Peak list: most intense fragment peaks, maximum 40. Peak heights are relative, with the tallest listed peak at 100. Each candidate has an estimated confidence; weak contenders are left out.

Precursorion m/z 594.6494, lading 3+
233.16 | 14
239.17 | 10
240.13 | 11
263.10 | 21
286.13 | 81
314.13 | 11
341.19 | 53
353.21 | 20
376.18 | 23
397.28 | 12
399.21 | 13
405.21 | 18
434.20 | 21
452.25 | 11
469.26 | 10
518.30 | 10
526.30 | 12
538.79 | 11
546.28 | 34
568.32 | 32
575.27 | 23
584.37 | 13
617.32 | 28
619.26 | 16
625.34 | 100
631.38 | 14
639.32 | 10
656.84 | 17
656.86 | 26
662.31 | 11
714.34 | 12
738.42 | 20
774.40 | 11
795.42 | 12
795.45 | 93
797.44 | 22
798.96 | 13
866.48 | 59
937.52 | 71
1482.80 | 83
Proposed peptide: ADLGIDFLAAGIGNIHGK - 0.99
Mods: none
Calculated monoisotopic mass: 1780.9472 Da
Precursor mass error: -11.7 ppm
Precursor neutral mass: 1780.926 Da
Peptide ends: one end was not made by the enzyme
Residues whose order the peaks leave open: A1-L3, G4-I5, D6-L8, N14-I15, H16-K18
Labelled peaks:
y3 341.19
internal IDF 376.18
b5-H2O 452.25
y10++ 469.26
y5 568.32
y6 625.34
y13++ 656.86
b7-H2O 714.34
y7 738.42
y8 795.45
y9 866.48
y10 937.52
y15 1482.80

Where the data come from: The sample was digested using trypsin.